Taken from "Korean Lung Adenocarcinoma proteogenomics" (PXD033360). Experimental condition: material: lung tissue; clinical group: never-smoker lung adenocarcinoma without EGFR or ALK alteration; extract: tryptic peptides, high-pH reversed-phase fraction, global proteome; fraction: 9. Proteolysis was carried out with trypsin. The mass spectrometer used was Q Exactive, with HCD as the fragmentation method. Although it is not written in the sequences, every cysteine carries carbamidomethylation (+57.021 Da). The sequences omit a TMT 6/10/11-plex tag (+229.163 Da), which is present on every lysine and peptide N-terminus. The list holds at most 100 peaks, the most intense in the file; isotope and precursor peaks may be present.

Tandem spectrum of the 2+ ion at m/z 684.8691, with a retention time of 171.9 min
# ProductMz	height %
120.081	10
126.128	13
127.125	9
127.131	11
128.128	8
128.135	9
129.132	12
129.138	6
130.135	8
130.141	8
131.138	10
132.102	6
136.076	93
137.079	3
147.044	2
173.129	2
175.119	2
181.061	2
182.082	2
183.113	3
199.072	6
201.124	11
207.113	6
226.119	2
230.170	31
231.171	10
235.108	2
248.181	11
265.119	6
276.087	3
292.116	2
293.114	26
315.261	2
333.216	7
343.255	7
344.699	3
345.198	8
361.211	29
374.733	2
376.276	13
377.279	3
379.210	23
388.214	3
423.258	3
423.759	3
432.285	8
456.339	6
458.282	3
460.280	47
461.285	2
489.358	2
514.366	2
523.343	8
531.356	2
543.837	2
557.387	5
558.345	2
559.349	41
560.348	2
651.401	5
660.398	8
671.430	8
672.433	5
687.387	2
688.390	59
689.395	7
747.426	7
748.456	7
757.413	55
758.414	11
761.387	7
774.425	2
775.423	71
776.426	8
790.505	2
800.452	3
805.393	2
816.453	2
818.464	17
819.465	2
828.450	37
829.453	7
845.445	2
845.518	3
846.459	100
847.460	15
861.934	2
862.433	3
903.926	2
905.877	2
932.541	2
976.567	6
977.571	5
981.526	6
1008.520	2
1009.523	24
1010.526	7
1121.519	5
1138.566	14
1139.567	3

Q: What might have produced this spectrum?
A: MVVESAYEVI
Confidence in the match: near certain

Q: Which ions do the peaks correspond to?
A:
ion	m/z
reporter ion	126.128
reporter ion	127.125
reporter ion	127.131
reporter ion	128.128
reporter ion	128.135
reporter ion	129.132
reporter ion	129.138
reporter ion	130.135
reporter ion	130.141
reporter ion	131.138
y1	132.102
Imm-Y	136.076
Imm-Y M+1	137.079
int(AY-CO)	207.113
tag ion	230.170
y2	231.171
int(AY)	235.108
int(YE-CO)	265.119
int(YE)	293.114
a1	333.216
b1	361.211
a2	432.285
b2	460.280
b2 M+1	461.285
a3	531.356
b3	559.349
b3 M+1	560.348
a4	660.398
b4	688.390
b4 M+1	689.395
a5	747.426
b5-H2O	757.413
b5-H2O M+1	758.414
b5	775.423
b5 M+1	776.426
a6	818.464
a6 M+1	819.465
b6-H2O	828.450
b6-H2O M+1	829.453
b6	846.459
b6 M+1	847.460
a7	981.526
y9	1008.520
b7	1009.523
b7 M+1	1010.526
b8	1138.566
b8 M+1	1139.567

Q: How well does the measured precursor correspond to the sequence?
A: Referenced to the computed m/z of 684.8677, the error is +2.0 ppm.

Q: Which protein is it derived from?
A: L-lactate dehydrogenase B chain (LDHB, P07195), residues 234 to 243.